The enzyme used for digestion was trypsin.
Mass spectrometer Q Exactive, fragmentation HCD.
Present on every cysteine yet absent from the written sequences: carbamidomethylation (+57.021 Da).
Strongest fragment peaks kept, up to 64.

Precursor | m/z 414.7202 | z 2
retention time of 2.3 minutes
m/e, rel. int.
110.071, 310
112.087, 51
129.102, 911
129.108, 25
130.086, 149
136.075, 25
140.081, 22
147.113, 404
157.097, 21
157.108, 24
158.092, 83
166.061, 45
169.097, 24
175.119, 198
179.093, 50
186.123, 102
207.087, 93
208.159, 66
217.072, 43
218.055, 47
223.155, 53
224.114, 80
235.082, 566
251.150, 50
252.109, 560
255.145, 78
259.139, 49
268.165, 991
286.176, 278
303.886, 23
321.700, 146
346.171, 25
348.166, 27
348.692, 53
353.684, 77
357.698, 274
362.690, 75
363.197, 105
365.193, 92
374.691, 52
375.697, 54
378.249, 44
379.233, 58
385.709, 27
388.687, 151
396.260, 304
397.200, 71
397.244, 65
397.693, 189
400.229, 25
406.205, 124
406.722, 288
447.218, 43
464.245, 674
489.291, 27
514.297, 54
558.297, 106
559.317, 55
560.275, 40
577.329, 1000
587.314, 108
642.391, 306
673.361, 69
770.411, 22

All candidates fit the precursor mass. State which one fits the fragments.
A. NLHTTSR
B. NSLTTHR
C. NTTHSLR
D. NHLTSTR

D fits best.

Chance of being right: 99%
Assignments: 110.071 immonium H | 112.087 immonium R-NH3 | 157.108 y1-H2O | 158.092 y1-NH3 | 175.119 y1 | 223.155 int. HL-CO | 224.114 a2 | 235.082 b2-NH3 | 251.150 int. HL | 252.109 b2 | 259.139 y2-NH3 | 346.171 y3-NH3 | 348.166 b3-NH3 | 348.692 y6-H2O^2 | 357.698 y6^2 | 363.197 y3 | 365.193 b3 | 406.205 precursor-NH3^2 | 447.218 y4-NH3 | 464.245 y4 | 559.317 y5-H2O | 577.329 y5